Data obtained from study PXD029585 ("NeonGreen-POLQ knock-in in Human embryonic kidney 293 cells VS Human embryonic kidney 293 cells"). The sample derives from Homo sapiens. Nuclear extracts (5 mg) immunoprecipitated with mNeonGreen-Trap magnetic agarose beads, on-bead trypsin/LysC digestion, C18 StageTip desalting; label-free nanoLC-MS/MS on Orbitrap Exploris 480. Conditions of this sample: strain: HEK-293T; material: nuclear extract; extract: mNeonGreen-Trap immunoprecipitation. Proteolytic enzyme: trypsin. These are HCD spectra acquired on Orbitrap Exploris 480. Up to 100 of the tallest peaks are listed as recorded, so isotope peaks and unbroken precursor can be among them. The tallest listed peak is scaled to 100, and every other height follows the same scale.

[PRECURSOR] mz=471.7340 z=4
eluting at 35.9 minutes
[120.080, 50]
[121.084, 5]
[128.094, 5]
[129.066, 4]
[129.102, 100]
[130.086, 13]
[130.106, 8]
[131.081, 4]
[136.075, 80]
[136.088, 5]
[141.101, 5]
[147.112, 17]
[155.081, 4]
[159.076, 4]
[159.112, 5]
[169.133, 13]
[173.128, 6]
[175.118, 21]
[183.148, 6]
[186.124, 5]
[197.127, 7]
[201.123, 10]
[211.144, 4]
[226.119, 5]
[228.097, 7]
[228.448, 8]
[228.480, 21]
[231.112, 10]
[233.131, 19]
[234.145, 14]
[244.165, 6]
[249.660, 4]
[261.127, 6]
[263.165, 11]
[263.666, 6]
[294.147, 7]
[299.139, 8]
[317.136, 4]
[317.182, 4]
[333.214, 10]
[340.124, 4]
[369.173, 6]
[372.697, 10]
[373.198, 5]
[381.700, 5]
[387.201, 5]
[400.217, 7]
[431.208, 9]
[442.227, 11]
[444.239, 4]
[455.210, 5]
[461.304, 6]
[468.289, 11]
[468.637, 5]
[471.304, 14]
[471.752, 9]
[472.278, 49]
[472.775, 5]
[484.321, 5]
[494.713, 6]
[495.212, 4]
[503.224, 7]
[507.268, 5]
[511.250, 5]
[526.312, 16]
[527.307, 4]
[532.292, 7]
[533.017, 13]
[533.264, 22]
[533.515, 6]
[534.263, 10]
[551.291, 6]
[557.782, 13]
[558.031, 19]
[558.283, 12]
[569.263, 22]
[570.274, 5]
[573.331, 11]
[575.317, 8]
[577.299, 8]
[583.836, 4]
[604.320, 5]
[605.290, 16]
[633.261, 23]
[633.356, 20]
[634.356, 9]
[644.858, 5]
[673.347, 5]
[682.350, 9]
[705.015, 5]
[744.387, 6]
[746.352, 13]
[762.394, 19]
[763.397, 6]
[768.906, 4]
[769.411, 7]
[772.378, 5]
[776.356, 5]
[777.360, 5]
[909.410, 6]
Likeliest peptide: QFKFQDDNVEGDKVSK
Estimated confidence: 99%
Other candidates: none in contention
Mods: none | Calculated monoisotopic mass: 1882.9061 Da | Error: +0.4 ppm | Matched intensity: 32% | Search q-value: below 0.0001 | Source protein: Nuclear pore complex protein Nup205 (NUP205, Q92621) | Residues: 1730-1745 | Residues whose order the peaks leave open: Q1-F4, Q5-D7, N8-V9, G11-D12
Fragment assignments:
  147.112 y1
  234.145 y2
  333.214 y3
  461.304 y4
  633.356 y6
  317.182 y6^2
  762.394 y7
  381.700 y7^2
  551.291 b4
  909.410 b7
  455.210 b7^2
  776.356 b13^2
  129.102 y1-H2O
  130.086 y1-NH3
  744.387 y7-H2O
  372.697 y7-H2O^2
  387.201 b3-NH3
  503.224 b8-H2O^2
  400.217 int. GDKV
  120.080 imm F
  121.084 imm F isotope
  130.106 y1-H2O isotope
  373.198 y7-H2O^2 isotope
  634.356 y6 isotope
  763.397 y7 isotope